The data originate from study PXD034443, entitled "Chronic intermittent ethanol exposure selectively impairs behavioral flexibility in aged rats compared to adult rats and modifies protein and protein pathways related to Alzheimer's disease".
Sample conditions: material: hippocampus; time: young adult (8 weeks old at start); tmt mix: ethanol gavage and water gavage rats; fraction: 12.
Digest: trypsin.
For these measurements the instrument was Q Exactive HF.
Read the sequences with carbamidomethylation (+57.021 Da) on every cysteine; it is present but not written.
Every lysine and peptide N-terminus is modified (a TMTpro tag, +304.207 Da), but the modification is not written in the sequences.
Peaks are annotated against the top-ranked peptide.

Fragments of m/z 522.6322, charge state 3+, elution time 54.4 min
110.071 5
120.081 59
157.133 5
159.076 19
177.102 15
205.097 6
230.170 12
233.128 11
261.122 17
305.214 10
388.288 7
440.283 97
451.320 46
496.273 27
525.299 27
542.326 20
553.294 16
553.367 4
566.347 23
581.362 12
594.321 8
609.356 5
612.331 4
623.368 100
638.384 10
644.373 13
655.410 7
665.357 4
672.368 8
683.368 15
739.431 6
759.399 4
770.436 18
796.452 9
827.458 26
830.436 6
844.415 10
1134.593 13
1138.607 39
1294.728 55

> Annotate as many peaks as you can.
451.320 = y1; 566.347 = y2; 623.368 = y3; 770.436 = y4; 827.458 = y5; 739.431 = b4; 796.452 = b5; 120.081 = immonium F; 305.214 = cleaved tag

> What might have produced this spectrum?
#1 SAIYGFGDK (prob. 0.99)

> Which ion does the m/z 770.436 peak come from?
m/z 770.436, ion y4, the last 4 residues (FGDK), charge 1+.

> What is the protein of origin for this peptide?
Saccharopine dehydrogenase-like oxidoreductase (Sccpdh, Q6AY30), residues 199 to 207.

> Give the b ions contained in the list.
b4 and b5.

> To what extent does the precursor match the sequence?
With a calculated m/z of 522.6322, the error comes to +0.1 ppm.